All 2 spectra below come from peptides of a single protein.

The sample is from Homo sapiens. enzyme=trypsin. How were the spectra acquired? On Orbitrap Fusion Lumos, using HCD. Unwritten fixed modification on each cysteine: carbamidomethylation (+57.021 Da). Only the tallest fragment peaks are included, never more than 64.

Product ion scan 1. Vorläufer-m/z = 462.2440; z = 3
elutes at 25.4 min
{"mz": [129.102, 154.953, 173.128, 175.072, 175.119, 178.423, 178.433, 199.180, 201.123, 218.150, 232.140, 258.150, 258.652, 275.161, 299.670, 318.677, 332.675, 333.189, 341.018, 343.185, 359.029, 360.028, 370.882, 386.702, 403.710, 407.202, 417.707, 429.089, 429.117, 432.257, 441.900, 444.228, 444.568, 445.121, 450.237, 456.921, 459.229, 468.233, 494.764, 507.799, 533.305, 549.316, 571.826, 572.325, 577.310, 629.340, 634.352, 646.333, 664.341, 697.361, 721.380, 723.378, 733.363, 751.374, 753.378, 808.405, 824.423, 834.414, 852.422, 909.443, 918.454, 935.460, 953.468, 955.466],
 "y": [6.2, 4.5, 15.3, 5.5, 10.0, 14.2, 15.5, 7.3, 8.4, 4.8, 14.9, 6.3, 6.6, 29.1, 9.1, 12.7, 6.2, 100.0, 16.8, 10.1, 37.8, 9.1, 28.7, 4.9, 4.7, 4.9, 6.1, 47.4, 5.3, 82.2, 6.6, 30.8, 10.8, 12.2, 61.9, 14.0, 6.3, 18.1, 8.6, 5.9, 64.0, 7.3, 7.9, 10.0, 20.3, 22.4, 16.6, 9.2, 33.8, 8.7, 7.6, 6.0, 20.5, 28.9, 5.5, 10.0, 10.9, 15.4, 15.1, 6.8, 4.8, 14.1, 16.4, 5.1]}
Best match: SYRGISSTTVTGR
Estimated confidence: very high, 99%
Fragment assignments: 175.119: y1, 232.140: y2, 333.189: y3, 432.257: y4, 533.305: y5, 634.352: y6, 721.380: y7, 407.202: b3, 577.310: b5, 664.341: b6, 332.675: b6++, 751.374: b7, 852.422: b8, 953.468: b9, 258.150: y5-H2O++, 646.333: b6-H2O, 733.363: b7-H2O, 834.414: b8-H2O, 417.707: b8-H2O++, 935.460: b9-H2O, 468.233: b9-H2O++, 549.316: a5, 723.378: a7, 824.423: a8, 173.128: internal-IS-CO, 175.072: internal-SS, 201.123: internal-IS

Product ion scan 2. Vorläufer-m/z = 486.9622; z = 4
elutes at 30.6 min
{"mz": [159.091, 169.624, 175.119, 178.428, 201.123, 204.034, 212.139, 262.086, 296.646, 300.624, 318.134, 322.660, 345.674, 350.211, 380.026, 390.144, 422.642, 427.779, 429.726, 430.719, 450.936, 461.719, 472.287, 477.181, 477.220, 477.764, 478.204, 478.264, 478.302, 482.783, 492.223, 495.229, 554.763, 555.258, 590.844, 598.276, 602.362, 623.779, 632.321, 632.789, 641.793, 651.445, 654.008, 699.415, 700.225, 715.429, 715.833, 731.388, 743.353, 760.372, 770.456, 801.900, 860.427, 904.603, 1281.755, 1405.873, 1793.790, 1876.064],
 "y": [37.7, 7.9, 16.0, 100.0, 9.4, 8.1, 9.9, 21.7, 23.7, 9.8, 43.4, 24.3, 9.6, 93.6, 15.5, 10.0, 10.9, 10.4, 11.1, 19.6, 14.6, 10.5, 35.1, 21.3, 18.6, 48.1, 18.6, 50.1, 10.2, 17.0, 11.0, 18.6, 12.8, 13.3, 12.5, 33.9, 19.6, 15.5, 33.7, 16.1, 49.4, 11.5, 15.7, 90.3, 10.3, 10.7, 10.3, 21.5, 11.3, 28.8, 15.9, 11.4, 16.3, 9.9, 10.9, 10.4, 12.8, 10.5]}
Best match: TCQSWSSM(ox)TPHWHQR
Estimated confidence: very high, 99%
Fragment assignments: 175.119: y1, 860.427: y6, 430.719: y6++, 554.763: y8++, 598.276: y9++, 641.793: y10++, 262.086: b2, 390.144: b3, 477.181: b4, 632.789: y10-H2O++, 159.091: imm(W)
Further peaks fit a co-eluting peptide: QTHQPPAPNSLIR/3 at m/z 486.93, with 495.229: b4, 602.362: y5, 699.415: y6, 760.372: b7, 770.456: y7

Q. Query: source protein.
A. Apolipoprotein(a) (LPA, P08519).